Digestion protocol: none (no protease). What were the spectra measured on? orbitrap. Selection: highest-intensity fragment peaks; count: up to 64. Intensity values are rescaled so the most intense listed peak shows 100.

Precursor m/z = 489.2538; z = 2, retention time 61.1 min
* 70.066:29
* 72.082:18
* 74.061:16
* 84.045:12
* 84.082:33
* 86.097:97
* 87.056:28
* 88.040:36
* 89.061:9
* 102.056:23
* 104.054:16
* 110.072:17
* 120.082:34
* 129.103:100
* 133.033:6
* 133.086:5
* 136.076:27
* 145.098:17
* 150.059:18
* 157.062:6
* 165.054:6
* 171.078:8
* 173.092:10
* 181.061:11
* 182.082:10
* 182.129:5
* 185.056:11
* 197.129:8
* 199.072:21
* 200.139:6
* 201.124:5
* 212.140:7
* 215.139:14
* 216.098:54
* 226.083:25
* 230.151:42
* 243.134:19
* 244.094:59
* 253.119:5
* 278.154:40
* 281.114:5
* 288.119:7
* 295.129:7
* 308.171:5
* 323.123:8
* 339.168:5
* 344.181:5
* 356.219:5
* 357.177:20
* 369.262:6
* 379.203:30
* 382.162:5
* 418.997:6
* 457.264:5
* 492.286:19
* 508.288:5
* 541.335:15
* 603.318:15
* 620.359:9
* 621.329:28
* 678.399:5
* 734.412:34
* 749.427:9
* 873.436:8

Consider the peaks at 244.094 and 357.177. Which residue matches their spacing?
Difference 113.083, in line with leucine or isoleucine (L/I) (residue mass 113.084).

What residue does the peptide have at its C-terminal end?
It is methionine (M).

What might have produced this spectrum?
- NELELTKM [99%]

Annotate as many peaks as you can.
150.059 [y1]; 278.154 [y2]; 379.203 [y3]; 492.286 [y4]; 621.329 [y5]; 734.412 [y6]; 244.094 [b2]; 357.177 [b3]; 603.318 [y5-H2O]; 226.083 [b2-H2O]; 339.168 [b3-H2O]; 87.056 [a1]; 216.098 [a2]; 197.129 [LT-H2O internal]; 212.140 [TK-H2O internal]; 215.139 [LT internal]; 230.151 [TK internal]; 243.134 [EL internal]; 344.181 [ELT internal]; 356.219 [LEL internal]; 457.264 [LELT internal]; 74.061 [immonium T]; 84.045 [immonium E-H2O]; 84.082 [immonium K-NH3]; 86.097 [immonium L/I]; 102.056 [immonium E]; 104.054 [immonium M]

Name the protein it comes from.
Centromere protein F (CENPF, P49454), residues 2595 to 2602.